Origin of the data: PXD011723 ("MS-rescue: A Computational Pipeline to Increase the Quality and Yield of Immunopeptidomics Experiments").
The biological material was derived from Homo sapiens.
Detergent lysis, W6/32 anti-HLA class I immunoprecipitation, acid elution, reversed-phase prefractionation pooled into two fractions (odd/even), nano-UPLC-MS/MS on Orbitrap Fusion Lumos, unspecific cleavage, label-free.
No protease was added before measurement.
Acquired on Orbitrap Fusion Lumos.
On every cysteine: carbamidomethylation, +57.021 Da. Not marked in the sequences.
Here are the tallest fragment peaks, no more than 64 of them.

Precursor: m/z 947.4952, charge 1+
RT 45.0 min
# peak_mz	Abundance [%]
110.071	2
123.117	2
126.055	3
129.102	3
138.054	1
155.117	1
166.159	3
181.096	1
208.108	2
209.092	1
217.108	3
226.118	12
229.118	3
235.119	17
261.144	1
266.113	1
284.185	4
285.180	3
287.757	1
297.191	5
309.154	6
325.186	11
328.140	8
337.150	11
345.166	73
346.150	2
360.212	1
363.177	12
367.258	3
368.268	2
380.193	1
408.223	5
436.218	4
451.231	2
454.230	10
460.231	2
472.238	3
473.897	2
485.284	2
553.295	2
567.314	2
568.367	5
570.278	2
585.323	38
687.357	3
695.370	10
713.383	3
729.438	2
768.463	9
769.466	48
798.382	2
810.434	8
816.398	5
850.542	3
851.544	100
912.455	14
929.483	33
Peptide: HPQPGAVEL, high, 99%
PTMs: none | Chemical formula: C42H66N12O13 | Theoretical neutral mass: 946.4872 Da | Error: +0.7 ppm | Backbone bonds with an ion: 7 of 8 | Protein match: Multifunctional protein CAD (CAD, P27708) | Location: 2025-2033 | Species: Homo sapiens
Explained peaks:
| m/z | ion |
|---|---|
| 110.071 | imm H |
| 226.118 | PGA internal |
| 235.119 | b2 |
| 261.144 | y2 |
| 325.186 | PGAV internal |
| 360.212 | y3 |
| 363.177 | b3 |
| 380.193 | PQPG internal |
| 451.231 | PQPGA internal |
| 454.230 | PGAVE internal |
| 460.231 | b4 |
| 567.314 | y6-18 |
| 570.278 | b6-18 |
| 585.323 | y6 |
| 687.357 | b7 |
| 695.370 | y7-18 |
| 713.383 | y7 |
| 798.382 | b8-18 |
| 810.434 | y8 |
| 816.398 | b8 |
| 929.483 | p-18 |